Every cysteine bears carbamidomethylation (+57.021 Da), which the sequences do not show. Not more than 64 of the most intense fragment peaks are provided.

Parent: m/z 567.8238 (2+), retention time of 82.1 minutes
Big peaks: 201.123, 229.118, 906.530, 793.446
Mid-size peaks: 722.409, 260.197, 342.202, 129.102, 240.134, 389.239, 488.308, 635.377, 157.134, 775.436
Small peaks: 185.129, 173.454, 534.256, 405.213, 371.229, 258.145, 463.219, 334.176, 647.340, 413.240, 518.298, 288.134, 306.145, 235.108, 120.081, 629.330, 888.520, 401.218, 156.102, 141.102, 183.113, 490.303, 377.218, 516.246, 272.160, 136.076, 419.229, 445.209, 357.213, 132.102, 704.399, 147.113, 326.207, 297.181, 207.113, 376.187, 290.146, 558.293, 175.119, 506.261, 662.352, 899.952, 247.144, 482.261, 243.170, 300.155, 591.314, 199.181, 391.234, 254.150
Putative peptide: DILASFVEKI
Match probability: 99%
Modified residues: none; Intensity explained: 86%; Cleavages seen: 8 of 9; Source protein: DNA 3'-5' helicase (SMUL_2272, A0AA86E043); Position in protein: 672-681; Precursor neutral mass: 1133.633 Da
What each peak is: 132.102 (y1); 260.197 (y2); 389.239 (y3); 488.308 (y4); 635.377 (y5); 722.409 (y6); 793.446 (y7); 906.530 (y8); 229.118 (b2); 342.202 (b3); 413.240 (b4); 647.340 (b6); 243.170 (y2-NH3); 371.229 (y3-H2O); 704.399 (y6-H2O); 775.436 (y7-H2O); 888.520 (y8-H2O); 482.261 (b5-H2O); 629.330 (b6-H2O); 201.123 (a2); 157.134 (internal LA-CO); 185.129 (internal LA); 207.113 (internal SF-CO); 235.108 (internal SF); 240.134 (internal EK-H2O); 247.144 (internal FV); 254.150 (internal LAS-H2O); 258.145 (internal EK); 272.160 (internal LAS); 288.134 (internal ASF-H2O); 306.145 (internal ASF); 334.176 (internal SFV); 357.213 (internal VEK); 376.187 (internal FVE); 405.213 (internal ASFV); 419.229 (internal LASF); 463.219 (internal SFVE); 120.081 (imm(F))

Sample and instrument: Species listed for the study: Sulfurospirillum multivorans and Sulfurospirillum cavolei NBRC 109482. The peptides result from digestion with trypsin. Fragmentation was carried out by HCD, with Orbitrap Fusion as the instrument.